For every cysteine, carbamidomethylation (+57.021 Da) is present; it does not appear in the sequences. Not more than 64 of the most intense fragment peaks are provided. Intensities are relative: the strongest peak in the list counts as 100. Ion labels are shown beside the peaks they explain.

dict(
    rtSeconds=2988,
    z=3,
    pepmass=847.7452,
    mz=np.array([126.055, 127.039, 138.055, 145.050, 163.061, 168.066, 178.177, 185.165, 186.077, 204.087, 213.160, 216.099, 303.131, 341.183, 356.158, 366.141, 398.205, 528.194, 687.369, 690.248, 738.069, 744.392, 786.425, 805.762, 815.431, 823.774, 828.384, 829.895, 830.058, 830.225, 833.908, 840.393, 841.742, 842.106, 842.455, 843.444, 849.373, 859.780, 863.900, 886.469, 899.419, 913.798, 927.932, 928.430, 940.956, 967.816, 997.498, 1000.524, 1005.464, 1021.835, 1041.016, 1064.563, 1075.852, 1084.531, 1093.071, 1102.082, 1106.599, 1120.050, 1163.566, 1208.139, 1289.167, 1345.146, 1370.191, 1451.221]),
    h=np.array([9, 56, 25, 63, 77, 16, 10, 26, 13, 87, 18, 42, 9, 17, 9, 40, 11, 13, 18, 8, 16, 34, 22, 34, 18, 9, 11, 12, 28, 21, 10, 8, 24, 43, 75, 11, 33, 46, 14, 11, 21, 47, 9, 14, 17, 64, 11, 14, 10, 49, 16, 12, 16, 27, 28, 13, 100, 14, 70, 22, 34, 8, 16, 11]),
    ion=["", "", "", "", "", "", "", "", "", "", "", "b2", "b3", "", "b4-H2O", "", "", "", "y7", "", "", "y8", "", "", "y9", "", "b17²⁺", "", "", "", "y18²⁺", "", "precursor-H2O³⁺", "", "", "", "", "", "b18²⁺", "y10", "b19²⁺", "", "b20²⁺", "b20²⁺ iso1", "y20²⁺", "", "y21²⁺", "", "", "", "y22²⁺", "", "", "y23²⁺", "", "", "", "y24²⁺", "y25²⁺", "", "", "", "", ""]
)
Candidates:
1. SQSASSIDVSTHAPSEAAAGPGSELGK (prob. 90%)
Monoisotopic mass: 2540.1991 Da; Precursor mass error: +5.8 ppm; Matched intensity: 24%; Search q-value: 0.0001; From protein: Phosphatidylinositide phosphatase SAC2 (Inpp5f, Q8CDA1); Protein's organism: Mus musculus; Measured neutral mass: 2540.214 Da; Order not fixed by the main ion series: S1-Q2, D8-V9, S10-A17, P21-K27

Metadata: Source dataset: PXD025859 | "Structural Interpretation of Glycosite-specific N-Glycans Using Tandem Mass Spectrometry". The sample: organism: Mus musculus; material: brain; treatment: untreated; extract: MAX glycopeptide enrichment. Proteolysis: trypsin. Note that the data were acquired on Orbitrap Fusion Lumos with HCD fragmentation.